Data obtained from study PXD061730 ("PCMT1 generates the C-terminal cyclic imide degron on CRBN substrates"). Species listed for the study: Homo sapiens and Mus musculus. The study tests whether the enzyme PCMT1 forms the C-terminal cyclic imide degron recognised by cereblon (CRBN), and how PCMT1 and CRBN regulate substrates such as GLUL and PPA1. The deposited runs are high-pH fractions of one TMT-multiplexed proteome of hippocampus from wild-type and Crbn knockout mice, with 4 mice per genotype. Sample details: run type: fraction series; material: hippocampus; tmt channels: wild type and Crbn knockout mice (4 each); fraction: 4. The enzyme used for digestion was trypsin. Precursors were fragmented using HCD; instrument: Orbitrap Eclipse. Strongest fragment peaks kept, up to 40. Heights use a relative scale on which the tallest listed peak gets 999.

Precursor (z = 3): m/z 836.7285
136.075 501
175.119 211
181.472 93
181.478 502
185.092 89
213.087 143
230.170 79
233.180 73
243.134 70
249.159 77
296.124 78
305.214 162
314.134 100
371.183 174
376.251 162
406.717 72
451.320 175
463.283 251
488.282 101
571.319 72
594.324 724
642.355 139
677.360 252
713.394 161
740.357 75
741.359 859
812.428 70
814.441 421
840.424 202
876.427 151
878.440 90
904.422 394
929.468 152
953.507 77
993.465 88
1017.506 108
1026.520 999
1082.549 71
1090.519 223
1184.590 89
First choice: (tmtpro)-ASMM(ox)YLENGTPDTAAM(ox)ALER
Match confidence: firm, 98%
Elemental formula: C98[13C]7H171N25[15N]2O37S3 | Calculated monoisotopic mass: 2507.1667 Da | Precursor mass error: -1.2 ppm | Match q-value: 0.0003 | Precursor neutral mass: 2507.164 Da | Stretches of unproven order: E7-T10, T13-M16, A17-E19
Fragment ions:
136.075,imm Y
175.119,y1
185.092,internal-PD-28
213.087,internal-PD
243.134,internal-LE
296.124,internal-TPD-18
305.214,cleaved tag
314.134,internal-TPD
376.251,b1
463.283,b2
488.282,y4
571.319,y5-64
594.324,b3
642.355,y6-64
677.360,b4-64
713.394,y7-64
741.359,b4
814.441,y8-64
840.424,b5-64
876.427,a5
878.440,y8
904.422,b5
929.468,y9-64
953.507,b6-64
993.465,y9
1017.506,b6
1026.520,y10-64
1082.549,b7-64
1090.519,y10
1184.590,y12-64